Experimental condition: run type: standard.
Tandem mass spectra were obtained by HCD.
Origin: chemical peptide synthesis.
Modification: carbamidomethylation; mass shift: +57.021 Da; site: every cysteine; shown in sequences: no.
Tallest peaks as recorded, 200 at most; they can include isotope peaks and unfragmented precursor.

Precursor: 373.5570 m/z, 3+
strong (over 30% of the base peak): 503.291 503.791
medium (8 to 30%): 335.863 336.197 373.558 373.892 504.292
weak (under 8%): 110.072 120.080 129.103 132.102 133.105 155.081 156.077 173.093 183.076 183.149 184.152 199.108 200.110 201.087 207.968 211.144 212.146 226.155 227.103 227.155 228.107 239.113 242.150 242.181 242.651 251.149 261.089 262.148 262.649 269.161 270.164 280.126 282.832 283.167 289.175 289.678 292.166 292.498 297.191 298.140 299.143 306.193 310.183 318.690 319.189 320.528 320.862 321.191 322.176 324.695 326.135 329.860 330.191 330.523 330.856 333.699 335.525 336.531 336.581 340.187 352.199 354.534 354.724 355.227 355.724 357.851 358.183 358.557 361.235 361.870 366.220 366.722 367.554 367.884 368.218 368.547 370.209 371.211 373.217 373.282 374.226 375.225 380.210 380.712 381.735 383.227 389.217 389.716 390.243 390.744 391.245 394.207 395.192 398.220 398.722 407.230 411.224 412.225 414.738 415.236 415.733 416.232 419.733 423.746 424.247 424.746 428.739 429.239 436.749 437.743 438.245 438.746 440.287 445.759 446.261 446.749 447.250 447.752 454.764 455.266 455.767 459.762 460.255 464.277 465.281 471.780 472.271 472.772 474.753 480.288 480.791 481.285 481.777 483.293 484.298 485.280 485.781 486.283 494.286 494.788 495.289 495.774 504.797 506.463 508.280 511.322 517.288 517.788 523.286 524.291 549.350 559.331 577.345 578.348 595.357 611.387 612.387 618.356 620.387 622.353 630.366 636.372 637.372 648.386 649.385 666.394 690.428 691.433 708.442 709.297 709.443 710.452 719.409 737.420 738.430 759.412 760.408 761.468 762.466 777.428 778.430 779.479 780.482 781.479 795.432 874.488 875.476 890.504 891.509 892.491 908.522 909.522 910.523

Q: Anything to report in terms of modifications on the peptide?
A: No reportable modification.

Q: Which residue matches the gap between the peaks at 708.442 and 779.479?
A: Observed 71.037, residue mass 71.037, matched to alanine (A).

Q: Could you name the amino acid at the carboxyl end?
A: Leucine or isoleucine, i.e. L/I.

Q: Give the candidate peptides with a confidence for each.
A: LPEAPKLTHL
Probability: 0.99
Close rivals: nothing close

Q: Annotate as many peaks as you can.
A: 110.072 immonium H; 132.102 y1; 133.105 y1 isotope; 173.093 int EA-CO; 183.076 int EA-H2O; 183.149 a2; 184.152 a2 isotope; 199.108 int PE-CO; 200.110 int PE-CO isotope; 201.087 int EA; 211.144 b2; 212.146 b2 isotope; 226.155 int PK; 227.103 int PE; 228.107 int PE isotope; 239.113 int TH; 242.150 y4++; 242.651 y4++ isotope; 251.149 y2-H2O; 269.161 y2; 270.164 y2 isotope; 297.191 y5-H2O++; 298.140 int PEA; 299.143 int PEA isotope; 318.690 b6++; 319.189 b6++ isotope; 322.176 b3-H2O; 335.863 y9+++; 336.197 y9+++ isotope; 336.531 y9+++ 2nd isotope; 340.187 b3; 352.199 y3-H2O; 354.724 y6++; 355.227 y6++ isotope; 367.554 precursor-H2O+++; 367.884 precursor-NH3+++; 368.218 precursor-NH3+++ isotope; 370.209 y3; 371.211 y3 isotope; 373.558 precursor+++; 373.892 precursor+++ isotope; 374.226 precursor+++ 2nd isotope; 383.227 a4; 390.243 y7++; 390.744 y7++ isotope; 391.245 y7++ 2nd isotope; 395.192 int PEAP; 411.224 b4; 412.225 b4 isotope; 440.287 int PKLT; 445.759 y8-H2O++; 446.261 y8-H2O++ isotope; 454.764 y8++; 455.266 y8++ isotope; 455.767 y8++ 2nd isotope; 465.281 y4-H2O; 483.293 y4; 484.298 y4 isotope; 485.280 b9-H2O++; 485.781 b9-H2O++ isotope; 486.283 b9-H2O++ 2nd isotope; 494.286 b9++; 494.788 b9++ isotope; 495.289 b9++ 2nd isotope; 503.291 y9++; 503.791 y9++ isotope; 504.292 y9++ 2nd isotope; 504.797 y9++ 3rd isotope; 508.280 b5; 523.286 int PEAPK; 524.291 int PEAPK isotope; 577.345 int PKLTH; 578.348 int PKLTH isotope; 611.387 y5; 612.387 y5 isotope; 618.356 b6-H2O; 636.372 b6; 637.372 b6 isotope; 690.428 y6-H2O; 691.433 y6-H2O isotope; 708.442 y6; 709.443 y6 isotope; 710.452 y6 2nd isotope; 761.468 y7-H2O; 762.466 y7-H2O isotope; 779.479 y7; 780.482 y7 isotope; 781.479 y7 2nd isotope; 890.504 y8-H2O; 891.509 y8-H2O isotope; 908.522 y8; 909.522 y8 isotope; 910.523 y8 2nd isotope